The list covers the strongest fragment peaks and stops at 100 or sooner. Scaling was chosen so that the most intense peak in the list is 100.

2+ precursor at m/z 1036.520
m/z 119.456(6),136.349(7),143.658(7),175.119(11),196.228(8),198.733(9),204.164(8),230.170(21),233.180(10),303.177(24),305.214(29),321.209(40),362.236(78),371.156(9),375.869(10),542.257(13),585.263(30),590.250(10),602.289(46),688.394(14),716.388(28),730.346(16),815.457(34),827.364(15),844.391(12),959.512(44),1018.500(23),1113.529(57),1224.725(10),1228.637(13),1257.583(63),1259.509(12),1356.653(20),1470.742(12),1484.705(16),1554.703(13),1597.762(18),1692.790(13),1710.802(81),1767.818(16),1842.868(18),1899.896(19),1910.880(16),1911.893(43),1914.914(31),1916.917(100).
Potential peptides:
#1 [TMTpro]-GP[Oxidation]P[Oxidation]GAVGSP[Oxidation]GVNGAP[Oxidation]GEAGR (confidence 75%)
Peaks accounted for: y1 (175.119), y3 (303.177), y6 (602.289), y8 (730.346), y9 (844.391), y12 (1113.529), y14 (1257.583), y15 (1356.653), y17 (1484.705), y18 (1597.762), y19 (1710.802), b1 (362.236), b5 (716.388), b6 (815.457), b8 (959.512), b14 (1470.742), y6-NH3 (585.263), y9-NH3 (827.364), y19-H2O (1692.790), a5 (688.394), int. AP[Oxidation]GE (371.156), whole tag (305.214)

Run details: The sample comes from Mus musculus. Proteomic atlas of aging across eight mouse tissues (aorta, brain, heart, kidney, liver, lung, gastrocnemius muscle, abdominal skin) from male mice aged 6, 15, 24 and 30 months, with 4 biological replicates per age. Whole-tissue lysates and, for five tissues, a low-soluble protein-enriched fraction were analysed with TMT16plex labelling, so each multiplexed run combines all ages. Sample conditions: strain: C57BL/6J; genotype: wild type; mixed in run: ages 6, 15, 24 and 30 months. Cleavage enzyme: trypsin. The mass spectrometer used for acquisition was Orbitrap Fusion Lumos.